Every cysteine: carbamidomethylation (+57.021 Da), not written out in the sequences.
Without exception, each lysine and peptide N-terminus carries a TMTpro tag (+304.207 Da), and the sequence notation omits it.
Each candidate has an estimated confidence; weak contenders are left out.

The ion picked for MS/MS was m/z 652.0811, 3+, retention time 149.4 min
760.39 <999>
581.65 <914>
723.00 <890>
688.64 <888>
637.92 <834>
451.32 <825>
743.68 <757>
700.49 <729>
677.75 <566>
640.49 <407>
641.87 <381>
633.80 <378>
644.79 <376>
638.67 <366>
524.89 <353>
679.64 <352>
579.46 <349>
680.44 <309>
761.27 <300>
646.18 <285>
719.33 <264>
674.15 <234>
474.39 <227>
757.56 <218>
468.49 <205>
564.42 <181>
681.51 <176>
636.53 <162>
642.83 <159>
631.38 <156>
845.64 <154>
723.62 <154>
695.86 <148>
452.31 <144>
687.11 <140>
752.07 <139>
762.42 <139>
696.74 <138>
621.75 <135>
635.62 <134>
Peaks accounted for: 451.32 [y_1 +K]; 579.46 [y_2 +Q]; 468.49 [b_6++]; 524.89 [b_7++ +L]; 581.65 [b_8++ +I]; 637.92 [b_9++ +L]; 688.64 [b_10++ +T]; 646.18 [p-H2O+++]; 452.31 [y_1 iso1]
Best hit: TLTMIALILTQK
Probability: 0.90
Elemental formula: C77[13C]14H162N16[15N]4O23S | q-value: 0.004 | Source protein: Transcription termination factor 2 (TTF2, Q9UNY4) | Residues: 603-614 | Precursor neutral mass: 1953.221 Da | Order taken from the database: T1-A6

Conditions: The sample was prepared from Homo sapiens. Sample details: strain: HEK293A; material: cells; extract: streptavidin pulldown of biotinylated proteins; multiplexed conditions: Galphaq(Q209L)-TurboID, Galphaq(wild type)-TurboID, TurboID-CaaX control. The proteins underwent trypsin digestion. Spectra were acquired by CID fragmentation; the instrument was Orbitrap Fusion. Fragment masses are of low resolution, good to about 0.5 m/z.